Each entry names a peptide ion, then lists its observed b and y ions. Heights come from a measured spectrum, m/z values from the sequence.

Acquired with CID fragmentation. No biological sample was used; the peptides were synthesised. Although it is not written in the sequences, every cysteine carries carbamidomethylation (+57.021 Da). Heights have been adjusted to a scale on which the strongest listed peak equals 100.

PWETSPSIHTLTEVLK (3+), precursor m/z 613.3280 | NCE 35
260.20:2% "y2"
284.14:24% "b2"
359.27:4% "y3"
413.18:12% "b3"
470.78:16% "y8^2+"
488.31:2% "y4"
514.23:4% "b4"
518.25:13% "b9^2+"
527.32:4% "y9^2+"
568.77:5% "b10^2+"
570.83:1% "y10^2+"
589.36:5% "y5"
601.26:26% "b5"
619.36:12% "y11^2+"
662.88:18% "y12^2+"
675.84:1% "b12^2+"
702.44:10% "y6"
713.40:36% "y13^2+"
740.36:8% "b13^2+"
777.92:100% "y14^2+"
785.35:3% "b7"
789.89:8% "b14^2+"
803.49:22% "y7"
846.44:4% "b15^2+"
870.96:41% "y15^2+"
898.43:3% "b8"
940.55:10% "y8"
1237.72:2% "y11"

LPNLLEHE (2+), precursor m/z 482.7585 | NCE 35
211.14:5% "b2"
285.12:5% "y2"
325.19:5% "b3"
377.69:3% "y6^2+"
409.23:12% "b7^2+"
414.16:6% "y3"
426.22:100% "y7^2+"
438.27:7% "b4"
527.25:14% "y4"
551.36:2% "b5"
640.33:6% "y5"
680.40:3% "b6"
754.37:20% "y6"
817.46:3% "b7"
851.43:11% "y7"

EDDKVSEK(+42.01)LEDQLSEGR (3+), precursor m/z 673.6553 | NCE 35
232.14:15% "y2"
245.08:2% "b2"
337.65:2% "b6^2+"
345.18:3% "y6^2+"
360.10:2% "b3"
361.18:18% "y3"
402.70:6% "y7^2+"
448.22:99% "y4"
467.22:4% "y8^2+"
487.23:13% "b8^2+"
488.20:6% "b4"
523.76:8% "y9^2+"
543.77:21% "b9^2+"
561.30:44% "y5"
587.27:10% "b5"
608.29:37% "b10^2+"
608.81:9% "y10^2+"
665.80:9% "b11^2+"
689.36:15% "y6"
716.85:8% "y12^2+"
729.83:37% "b12^2+"
766.38:2% "y13^2+"
786.38:100% "b13^2+"
803.34:7% "b7"
804.38:46% "y7"
829.89:18% "b14^2+"
830.43:10% "y14^2+"
887.94:11% "y15^2+"
894.41:24% "b15^2+"
922.92:6% "b16^2+"
933.43:37% "y8"
945.46:2% "y16^2+"
973.45:13% "b8"
1046.51:11% "y9"
1086.53:11% "b9"
1215.57:4% "b10"
1330.60:2% "b11"

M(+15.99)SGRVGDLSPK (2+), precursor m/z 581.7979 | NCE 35
244.17:24% "y2"
331.20:4% "y3"
444.28:57% "y4"
448.20:2% "b4"
460.22:2% "b9^2+"
464.76:2% "y9^2+"
508.28:2% "y10^2+"
547.27:2% "b5"
559.31:5% "y5"
616.33:2% "y6"
715.40:2% "y7"
719.31:100% "b7"
832.40:6% "b8"
871.50:3% "y8"
919.43:37% "b9"
1015.55:1% "y10"
1016.48:2% "b10"

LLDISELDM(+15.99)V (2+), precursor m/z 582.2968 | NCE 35
227.18:33% "b2"
265.12:27% "y2"
342.20:33% "b3"
380.15:100% "y3"
455.29:80% "b4"
493.23:100% "y4"
542.32:80% "b5"
622.28:27% "y5"
671.36:80% "b6"
709.31:93% "y6"
784.45:73% "b7"
822.39:13% "y7"
899.47:33% "b8"
937.42:27% "y8"
1046.51:67% "b9"

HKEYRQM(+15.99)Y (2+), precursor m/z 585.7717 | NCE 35
266.16:32% "b2"
395.20:11% "b3"
421.72:7% "b6^2+"
495.23:25% "b7^2+"
517.24:64% "y7^2+"
558.27:7% "b4"
613.28:18% "y4"
776.34:43% "y5"
842.43:11% "b6"
905.38:100% "y6"
1033.48:14% "y7"

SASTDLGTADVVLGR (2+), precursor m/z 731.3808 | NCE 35
232.14:8% "y2"
345.22:18% "y3"
444.29:35% "y4"
462.18:8% "b5"
543.36:26% "y5"
558.31:3% "y11^2+"
575.27:18% "b6"
608.83:3% "y12^2+"
632.29:7% "b7"
652.35:12% "y13^2+"
658.39:28% "y6"
804.37:7% "b9"
830.47:27% "y8"
887.49:100% "y9"
919.40:5% "b10"
1000.58:34% "y10"
1018.47:10% "b11"
1115.61:12% "y11"
1117.54:11% "b12"
1216.65:4% "y12"
1230.62:12% "b13"
1287.64:2% "b14"
1303.69:2% "y13"

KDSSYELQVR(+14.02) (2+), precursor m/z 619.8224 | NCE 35
189.13:6% "y1"
244.13:10% "b2"
288.20:6% "y2"
331.16:5% "b3"
355.65:2% "b6^2+"
416.26:15% "y3"
418.19:2% "b4"
476.22:2% "b8^2+"
529.35:35% "y4"
555.77:4% "y9^2+"
581.26:8% "b5"
658.39:38% "y5"
710.30:10% "b6"
821.45:35% "y6"
823.38:8% "b7"
908.48:26% "y7"
951.44:7% "b8"
995.52:76% "y8"
1050.51:12% "b9"
1110.54:100% "y9"

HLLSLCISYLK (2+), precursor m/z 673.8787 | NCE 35
251.15:35% "b2"
260.20:2% "y2"
364.23:6% "b3"
423.26:3% "y3"
451.27:2% "b4"
510.29:6% "y4"
564.35:3% "b5"
623.38:3% "y5"
724.38:3% "b6"
783.41:10% "y6"
837.47:5% "b7"
896.49:8% "y7"
924.50:4% "b8"
983.52:40% "y8"
1087.56:5% "b9"
1096.61:100% "y9"
1200.64:7% "b10"
1209.69:17% "y10"

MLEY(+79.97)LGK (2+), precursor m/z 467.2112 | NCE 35
204.13:2% "y2"
245.13:27% "b2"
317.22:4% "y3"
374.17:5% "b3"
401.69:6% "y6^2+"
560.25:16% "y4"
617.20:4% "b4"
689.29:100% "y5"
730.29:2% "b5"
787.31:2% "b6"
802.37:26% "y6"

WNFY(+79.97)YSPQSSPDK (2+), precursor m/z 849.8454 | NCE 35
262.14:4% "y2"
301.13:17% "b2"
331.16:2% "y6^2+"
359.19:32% "y3"
446.22:19% "y4"
448.20:11% "b3"
504.74:4% "y9^2+"
533.26:24% "y5"
626.25:1% "y10^2+"
661.32:7% "y6"
691.23:31% "b4"
699.78:46% "y11^2+"
756.81:12% "y12^2+"
758.37:100% "y7"
845.40:1% "y8"
854.29:1% "b5"
941.32:20% "b6"
1008.46:78% "y9"
1038.38:3% "b7"
1166.43:10% "b8"
1251.49:50% "y10"
1253.47:13% "b9"
1340.50:12% "b10"
1398.56:61% "y11"
1512.60:3% "y12"
1552.58:7% "b12"

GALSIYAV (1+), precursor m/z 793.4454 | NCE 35
329.18:2% "b4"
352.19:2% "y3"
442.27:23% "b5"
465.27:5% "y4"
552.30:6% "y5"
605.33:40% "b6"
665.39:6% "y6"
676.37:100% "b7"

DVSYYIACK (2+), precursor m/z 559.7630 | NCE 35
215.10:23% "b2"
246.14:3% "y4^2+"
302.13:7% "b3"
307.14:8% "y2"
378.18:17% "y3"
409.20:2% "y6^2+"
452.72:12% "y7^2+"
465.20:6% "b4"
491.26:16% "y4"
502.25:12% "y8^2+"
628.26:7% "b5"
654.33:33% "y5"
741.35:11% "b6"
812.38:6% "b7"
817.39:19% "y6"
904.42:100% "y7"
972.41:7% "b8"